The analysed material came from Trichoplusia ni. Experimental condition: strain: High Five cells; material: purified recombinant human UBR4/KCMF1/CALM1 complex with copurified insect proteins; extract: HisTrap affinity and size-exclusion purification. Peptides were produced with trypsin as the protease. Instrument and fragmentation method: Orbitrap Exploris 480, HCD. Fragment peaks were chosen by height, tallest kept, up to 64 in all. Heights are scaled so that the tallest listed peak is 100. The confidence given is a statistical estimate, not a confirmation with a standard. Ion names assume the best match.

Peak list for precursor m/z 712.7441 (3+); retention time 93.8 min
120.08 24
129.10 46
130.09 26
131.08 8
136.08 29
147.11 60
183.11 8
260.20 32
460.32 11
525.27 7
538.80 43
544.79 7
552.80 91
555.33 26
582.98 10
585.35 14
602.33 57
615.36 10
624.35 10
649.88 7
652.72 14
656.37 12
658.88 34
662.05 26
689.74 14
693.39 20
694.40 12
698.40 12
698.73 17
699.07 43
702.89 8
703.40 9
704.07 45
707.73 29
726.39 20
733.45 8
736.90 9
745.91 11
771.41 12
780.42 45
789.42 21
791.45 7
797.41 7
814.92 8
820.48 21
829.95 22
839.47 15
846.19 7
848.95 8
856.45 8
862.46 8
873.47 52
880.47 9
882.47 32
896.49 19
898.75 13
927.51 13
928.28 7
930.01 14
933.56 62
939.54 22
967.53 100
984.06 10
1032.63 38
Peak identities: 967.53 (b9); 552.80 (b10 2+); 933.56 (y9); 147.11 (y1); 602.33 (b11 2+); 873.47 (b17-H2O 2+); 129.10 (y1-H2O); 780.42 (b15-H2O 2+); 1032.63 (y10); 658.88 (b12 2+); 882.47 (b17 2+); 260.20 (y2); 555.33 (b4); 130.09 (y1-NH3); 939.54 (a9); 829.95 (b16-H2O 2+); 820.48 (y8); 789.42 (b15 2+); 726.39 (b6); 693.39 (b13-H2O 2+); 896.49 (b8); 839.47 (b7); 585.35 (y11 2+); 930.01 (b18-H2O 2+); 698.40 (a6); 745.91 (b14 2+); 460.32 (y4); 736.90 (b14-H2O 2+); 791.45 (y16 2+)
Call: [Carbamidomethyl]-RLIDNGLGAHVLSSSVSLLK, doubtful; RLID[Carbamidomethyl]NGLGAHVLSSSVSLLK, doubtful
Positional isomers that this scan does not fully resolve.
Precursor neutral mass: 2135.210 Da